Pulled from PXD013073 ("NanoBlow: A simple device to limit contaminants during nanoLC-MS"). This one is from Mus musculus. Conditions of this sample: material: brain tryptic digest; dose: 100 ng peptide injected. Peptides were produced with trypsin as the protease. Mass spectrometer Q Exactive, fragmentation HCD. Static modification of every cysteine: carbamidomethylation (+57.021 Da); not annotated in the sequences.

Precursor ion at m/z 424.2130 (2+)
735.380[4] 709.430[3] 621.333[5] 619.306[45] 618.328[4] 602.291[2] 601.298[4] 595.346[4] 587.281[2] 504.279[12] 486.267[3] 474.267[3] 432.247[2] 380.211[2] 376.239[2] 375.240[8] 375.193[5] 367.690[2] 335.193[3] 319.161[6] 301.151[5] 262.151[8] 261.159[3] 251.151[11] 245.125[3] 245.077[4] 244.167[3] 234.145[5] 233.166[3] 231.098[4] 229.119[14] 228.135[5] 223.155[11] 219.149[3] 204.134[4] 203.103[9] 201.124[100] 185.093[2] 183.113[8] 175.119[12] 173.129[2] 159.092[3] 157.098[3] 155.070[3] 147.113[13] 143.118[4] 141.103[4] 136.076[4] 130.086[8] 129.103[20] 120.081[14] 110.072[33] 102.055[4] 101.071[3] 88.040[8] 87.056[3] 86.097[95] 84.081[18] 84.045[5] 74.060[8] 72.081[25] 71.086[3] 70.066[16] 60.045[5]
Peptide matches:
* DLDELSR, almost certain
PTMs: none
Formula: C34H58N10O15
Calculated monoisotopic mass: 846.4083 Da
Mass error: +3.7 ppm
Order taken from the database: D1-L2
Marked peaks:
mz,ion
175.119,y1
262.151,y2
375.240,y3
504.279,y4
619.306,y5
229.119,b2
245.125,y2-NH3
486.267,y4-H2O
601.298,y5-H2O
301.151,y5-H2O++
88.040,a1
201.124,a2
245.077,internal-DE
60.045,immonium S
84.045,immonium E-H2O
86.097,immonium L/I
102.055,immonium E